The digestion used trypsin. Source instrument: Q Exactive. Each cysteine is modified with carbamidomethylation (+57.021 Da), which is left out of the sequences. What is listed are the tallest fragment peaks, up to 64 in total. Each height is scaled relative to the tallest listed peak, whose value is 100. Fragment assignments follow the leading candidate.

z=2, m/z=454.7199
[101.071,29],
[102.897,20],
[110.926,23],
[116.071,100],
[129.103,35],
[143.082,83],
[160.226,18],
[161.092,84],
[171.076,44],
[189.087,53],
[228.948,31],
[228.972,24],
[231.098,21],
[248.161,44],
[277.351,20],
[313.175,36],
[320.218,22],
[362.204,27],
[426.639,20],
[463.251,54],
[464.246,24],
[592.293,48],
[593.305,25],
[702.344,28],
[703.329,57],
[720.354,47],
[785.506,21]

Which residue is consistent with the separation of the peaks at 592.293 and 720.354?
A residue mass of 128.059, that of glutamine (Q), matches the observed gap of 128.061.

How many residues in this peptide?
Length: 8 residues.

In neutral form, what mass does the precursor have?
By the relation M = (m/z − 1.00728) × 2, M is 907.425 Da.

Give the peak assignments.
248.161	y2
362.204	y3
463.251	y4
592.293	y5
720.354	y6
189.087	b2
129.103	y1-H2O
702.344	y6-H2O
703.329	y6-NH3
171.076	b2-H2O
161.092	a2
231.098	ET internal
101.071	immonium Q

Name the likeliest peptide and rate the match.
STQETNTK
Confidence: high

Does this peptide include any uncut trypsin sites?
Missed cleavages: none.

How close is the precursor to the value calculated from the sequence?
The m/z calculates to 454.7196, so the error is +0.6 ppm.